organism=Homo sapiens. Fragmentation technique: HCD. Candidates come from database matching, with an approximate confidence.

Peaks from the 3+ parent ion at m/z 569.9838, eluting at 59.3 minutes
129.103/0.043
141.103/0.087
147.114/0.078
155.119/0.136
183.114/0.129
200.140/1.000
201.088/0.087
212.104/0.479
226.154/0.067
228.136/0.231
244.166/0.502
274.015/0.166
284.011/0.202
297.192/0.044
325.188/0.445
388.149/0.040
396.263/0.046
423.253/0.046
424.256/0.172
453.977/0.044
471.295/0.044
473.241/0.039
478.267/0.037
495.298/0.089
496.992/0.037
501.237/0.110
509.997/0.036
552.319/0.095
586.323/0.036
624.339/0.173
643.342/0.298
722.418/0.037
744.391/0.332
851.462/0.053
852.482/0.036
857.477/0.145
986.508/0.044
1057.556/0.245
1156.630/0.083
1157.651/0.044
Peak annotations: y1 +K = 147.114, y2 +P = 244.166, y4 +NI = 471.295, y5 +D = 586.323, y6 +G = 643.342, y7 +T = 744.391, y8 +L = 857.477, y9 +E = 986.508, y10 +A = 1057.556, y11 +V = 1156.630, b2 +NI = 228.136, b3 +P = 325.188, b5 +NI = 552.319, b7 +VA = 722.418, b8 +E = 851.462, y1-H2O = 129.103, y2-H2O = 226.154, a2 = 200.140, a3 = 297.192, int AE = 201.088, int PN = 212.104, int TGDN = 388.149, int PNIV = 424.256, int PNIVA = 495.298, int PNIVAE = 624.339
Best hit: NIPNIVAELTGDNIPK - 99%
Modifications: none; Monoisotopic mass: 1706.9203 Da; Error: +5.4 ppm; Bond coverage: 12 of 15; Taxon: Homo sapiens; Precursor neutral mass: 1706.930 Da; Stretches of unproven order: N1-I2, N4-I5, N13-I14